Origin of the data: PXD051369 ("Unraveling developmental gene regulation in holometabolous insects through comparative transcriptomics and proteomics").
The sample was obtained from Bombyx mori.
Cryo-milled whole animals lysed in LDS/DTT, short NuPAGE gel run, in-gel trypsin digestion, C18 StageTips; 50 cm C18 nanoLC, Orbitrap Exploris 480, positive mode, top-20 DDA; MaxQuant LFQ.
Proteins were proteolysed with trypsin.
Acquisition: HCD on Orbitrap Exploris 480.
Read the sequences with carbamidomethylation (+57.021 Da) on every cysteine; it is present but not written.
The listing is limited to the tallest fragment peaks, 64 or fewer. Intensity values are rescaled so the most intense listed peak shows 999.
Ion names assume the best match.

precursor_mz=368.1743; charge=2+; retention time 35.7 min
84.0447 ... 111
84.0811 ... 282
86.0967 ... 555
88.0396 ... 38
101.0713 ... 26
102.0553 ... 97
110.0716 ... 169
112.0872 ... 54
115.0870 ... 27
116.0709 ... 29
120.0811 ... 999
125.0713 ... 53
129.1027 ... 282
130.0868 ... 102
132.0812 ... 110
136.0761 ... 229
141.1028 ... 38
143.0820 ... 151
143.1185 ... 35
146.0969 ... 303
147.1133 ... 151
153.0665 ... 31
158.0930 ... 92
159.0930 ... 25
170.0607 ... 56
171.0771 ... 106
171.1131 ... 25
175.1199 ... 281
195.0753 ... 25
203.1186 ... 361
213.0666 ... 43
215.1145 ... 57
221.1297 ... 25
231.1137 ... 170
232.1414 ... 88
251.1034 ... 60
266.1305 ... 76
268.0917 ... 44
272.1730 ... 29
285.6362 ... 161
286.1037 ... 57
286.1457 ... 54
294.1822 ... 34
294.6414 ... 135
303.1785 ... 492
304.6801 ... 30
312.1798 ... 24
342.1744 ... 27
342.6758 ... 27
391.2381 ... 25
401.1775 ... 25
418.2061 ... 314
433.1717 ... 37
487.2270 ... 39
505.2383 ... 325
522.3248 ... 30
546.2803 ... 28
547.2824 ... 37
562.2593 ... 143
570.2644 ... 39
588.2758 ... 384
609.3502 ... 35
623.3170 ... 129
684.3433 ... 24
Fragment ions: 175.1199 y1; 232.1414 y2; 303.1785 y3; 418.2061 y4; 505.2383 y5; 562.2593 y6; 231.1137 b2; 433.1717 b4; 158.0930 y1-NH3; 215.1145 y2-NH3; 401.1775 y4-NH3; 487.2270 y5-H2O; 146.0969 a1; 203.1186 a2; 88.0396 imm D; 112.0872 imm R-NH3; 120.0811 imm F
Shortlist:
1) [Delta:H(2)C(2)]-FGSDAGR, probability 40%